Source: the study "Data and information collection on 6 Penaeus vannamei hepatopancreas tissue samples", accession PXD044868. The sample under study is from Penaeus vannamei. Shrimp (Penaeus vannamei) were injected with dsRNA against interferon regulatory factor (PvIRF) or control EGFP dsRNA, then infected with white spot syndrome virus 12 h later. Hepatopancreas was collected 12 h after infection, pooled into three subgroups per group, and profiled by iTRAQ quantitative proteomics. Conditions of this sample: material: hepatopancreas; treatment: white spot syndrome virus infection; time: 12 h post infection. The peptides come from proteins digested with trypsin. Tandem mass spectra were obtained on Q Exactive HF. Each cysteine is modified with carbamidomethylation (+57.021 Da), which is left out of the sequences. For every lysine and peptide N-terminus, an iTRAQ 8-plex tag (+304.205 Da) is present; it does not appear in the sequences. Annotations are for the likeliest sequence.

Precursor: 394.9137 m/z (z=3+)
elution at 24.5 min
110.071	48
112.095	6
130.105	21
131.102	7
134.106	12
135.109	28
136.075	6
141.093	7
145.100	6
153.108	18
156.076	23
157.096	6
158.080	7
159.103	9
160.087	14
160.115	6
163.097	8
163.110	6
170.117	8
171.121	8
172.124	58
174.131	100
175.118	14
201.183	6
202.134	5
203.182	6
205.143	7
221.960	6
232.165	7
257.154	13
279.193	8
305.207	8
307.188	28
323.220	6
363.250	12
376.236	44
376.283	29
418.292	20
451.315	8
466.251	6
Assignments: 175.118 y1 +R | 257.154 b2(2+) +AH | 110.071 H immonium
Proposed peptide: AHAITPLR (85%)
Formula: C46[13C]7H91N16[15N]O13; Monoisotopic mass: 1181.7187 Da; Precursor mass error: +0.4 ppm; Intensity explained: 12%; From protein: XK-related protein (C7M84_014733, A0A3R7M4U2); Species: Penaeus vannamei; Precursor neutral mass: 1181.719 Da